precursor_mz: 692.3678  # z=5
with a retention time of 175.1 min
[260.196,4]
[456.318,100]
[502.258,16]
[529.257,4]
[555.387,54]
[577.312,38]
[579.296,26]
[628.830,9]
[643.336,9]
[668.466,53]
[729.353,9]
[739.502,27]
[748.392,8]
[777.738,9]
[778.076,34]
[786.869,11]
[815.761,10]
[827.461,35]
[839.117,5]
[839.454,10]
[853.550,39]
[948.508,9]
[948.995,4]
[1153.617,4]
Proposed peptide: NIVHGINHGDITADDKIISAASC[Carbamidomethyl]TTNAIVPVLK, low, 55%; or NIVHGINHGEISADDKIISAASC[Carbamidomethyl]TTNAIVPVLK, very low, 35%
Another sequence also explains some of the peaks.
What each peak is for the first candidate: [(456.318, "y4"), (555.387, "y5"), (668.466, "y6"), (853.550, "y8"), (739.502, "y7"), (786.869, "b15++"), (839.454, "y24+++"), (729.353, "b14++"), (643.336, "y12-NH3++"), (748.392, "b22+++"), (260.196, "y2"), (529.257, "b10++")]

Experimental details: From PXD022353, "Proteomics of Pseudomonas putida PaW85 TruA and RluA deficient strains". The sample analysed here came from Pseudomonas putida KT2440. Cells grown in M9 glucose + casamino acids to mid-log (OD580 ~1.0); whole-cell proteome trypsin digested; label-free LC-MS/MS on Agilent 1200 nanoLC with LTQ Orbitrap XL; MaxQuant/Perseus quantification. Experimental condition: strain: PaW85 (KT2440 isogenic); material: whole cells; genotype: wild type; medium: M9 glucose + casamino acids; time: mid-log phase. The peptides result from digestion with trypsin. For these measurements the instrument was LTQ Orbitrap XL.